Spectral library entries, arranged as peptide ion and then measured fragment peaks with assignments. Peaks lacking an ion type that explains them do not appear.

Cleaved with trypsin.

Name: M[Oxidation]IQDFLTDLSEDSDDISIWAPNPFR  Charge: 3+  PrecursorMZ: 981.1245
120.081/2724 "imm(F)"
159.091/1990 "imm(W)"
175.119/1496 "y1"
197.128/497 "b2-CH4SO"
201.124/1612 "LS internal"
318.094/498 "DSD internal"
389.185/1106 "b3"
419.238/666 "y3"
440.218/469 "b4-CH4SO"
630.334/9350 "y5"
651.284/1656 "b5"
701.377/7299 "y6"
746.359/742 "b6-H2O"
764.359/2337 "b6"
865.419/1175 "b7"
887.453/9999 "y7"
1000.529/2088 "y8"
1087.572/6201 "y9"
1093.535/1739 "b9"
1200.659/1238 "y10"
Confidence: very high